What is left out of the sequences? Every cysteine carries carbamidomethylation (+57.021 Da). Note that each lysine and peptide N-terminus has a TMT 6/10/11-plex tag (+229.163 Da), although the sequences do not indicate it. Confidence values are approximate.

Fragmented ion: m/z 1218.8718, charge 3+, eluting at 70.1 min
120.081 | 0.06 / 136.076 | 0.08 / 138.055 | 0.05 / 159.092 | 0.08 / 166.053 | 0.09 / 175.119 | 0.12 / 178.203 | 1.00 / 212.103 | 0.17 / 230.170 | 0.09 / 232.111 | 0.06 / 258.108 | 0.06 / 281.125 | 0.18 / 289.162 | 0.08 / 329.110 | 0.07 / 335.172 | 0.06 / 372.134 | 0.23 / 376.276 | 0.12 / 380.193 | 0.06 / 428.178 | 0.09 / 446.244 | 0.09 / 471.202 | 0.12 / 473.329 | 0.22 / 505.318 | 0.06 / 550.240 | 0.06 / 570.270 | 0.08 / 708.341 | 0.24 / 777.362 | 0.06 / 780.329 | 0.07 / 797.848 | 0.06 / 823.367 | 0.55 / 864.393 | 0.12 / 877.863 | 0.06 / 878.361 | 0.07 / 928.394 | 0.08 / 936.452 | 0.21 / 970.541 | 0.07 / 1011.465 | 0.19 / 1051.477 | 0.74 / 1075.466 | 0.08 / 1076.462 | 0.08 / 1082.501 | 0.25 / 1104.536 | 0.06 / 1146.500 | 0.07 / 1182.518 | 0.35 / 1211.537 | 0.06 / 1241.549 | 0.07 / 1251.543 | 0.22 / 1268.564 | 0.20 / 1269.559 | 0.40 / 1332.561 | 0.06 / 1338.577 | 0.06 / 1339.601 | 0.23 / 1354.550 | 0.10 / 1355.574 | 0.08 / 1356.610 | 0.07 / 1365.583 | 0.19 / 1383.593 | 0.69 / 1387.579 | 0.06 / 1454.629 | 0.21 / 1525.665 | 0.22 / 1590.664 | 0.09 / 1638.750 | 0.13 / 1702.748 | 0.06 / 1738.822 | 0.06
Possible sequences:
- SEFDDIDMSNPNCVVIADAGEAFSYQNM(ox)NR (confidence 99%)
Calculated monoisotopic mass: 3653.5912 Da
Intensity explained: 69%
Protein: Phospholysine phosphohistidine inorganic pyrophosphate phosphatase (Lhpp, Q9D7I5)
Protein positions: 108-137
Precursor neutral mass: 3653.594 Da
Fragment assignments: 120.081 [F immonium], 136.076 [Y immonium], 175.119 [y1], 212.103 [int. NP], 230.170 [cleaved tag], 258.108 [int. ADA], 289.162 [y2], 372.134 [int. PNC], 446.244 [b2], 471.202 [int. PNCV], 550.240 [y4], 570.270 [int. PNCVV], 708.341 [b4], 777.362 [y6-CH4SO], 823.367 [b5], 864.393 [y7-CH4SO], 928.394 [y7], 936.452 [b6], 1011.465 [y8-CH4SO], 1051.477 [b7], 1075.466 [y8], 1076.462 [y8 13C], 1082.501 [y9-CH4SO], 1146.500 [y9], 1182.518 [b8], 1211.537 [y10-CH4SO], 1241.549 [a9], 1251.543 [b9-H2O], 1268.564 [y11-CH4SO], 1269.559 [b9], 1332.561 [y11], 1339.601 [y12-CH4SO], 1365.583 [b10-H2O], 1383.593 [b10], 1454.629 [y13-CH4SO], 1525.665 [y14-CH4SO], 1638.750 [y15-CH4SO], 1702.748 [y15]

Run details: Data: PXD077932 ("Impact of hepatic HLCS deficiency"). In terms of species, the sample is from Mus musculus. Sample conditions: run type: fraction series; material: liver; genotype: Hlcs floxed; time: 24 h fasted; tmt mix: eGFP-injected control and iCre-injected Hlcs liver knockout; fraction: 20. Protease: trypsin. Instrument used: Orbitrap Fusion Lumos. Fragmentation used: HCD.